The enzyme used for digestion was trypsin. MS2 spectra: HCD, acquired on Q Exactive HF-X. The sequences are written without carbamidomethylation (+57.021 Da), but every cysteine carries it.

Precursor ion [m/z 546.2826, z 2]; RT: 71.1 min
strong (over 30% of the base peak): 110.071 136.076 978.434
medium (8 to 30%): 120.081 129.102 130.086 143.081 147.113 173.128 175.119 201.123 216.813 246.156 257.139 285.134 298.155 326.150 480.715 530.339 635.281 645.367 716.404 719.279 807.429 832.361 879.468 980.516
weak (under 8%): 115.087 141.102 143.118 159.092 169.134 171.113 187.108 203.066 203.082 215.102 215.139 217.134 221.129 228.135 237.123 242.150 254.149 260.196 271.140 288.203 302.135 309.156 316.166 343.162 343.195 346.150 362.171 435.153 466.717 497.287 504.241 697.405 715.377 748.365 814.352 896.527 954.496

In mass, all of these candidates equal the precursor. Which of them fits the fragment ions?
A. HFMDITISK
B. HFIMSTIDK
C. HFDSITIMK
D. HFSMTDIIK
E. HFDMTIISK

Option: D; peptide: HFSMTDIIK. b and y ions that find a matching peak: 4 for A, 4 for B, 4 for C, 7 for D and 4 for E.

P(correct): 0.99
Peaks accounted for: imm H 110.071; y1-H2O+ 129.102; imm F 120.081; y1+ 147.113; b6+ 719.279; a2+ 257.139; b2+ 285.134; y7+ 807.429; y1-NH3+ 130.086; b7+ 832.361; y2+ 260.196; y8+ 954.496; b7-H2O+ 814.352; int SMTD 435.153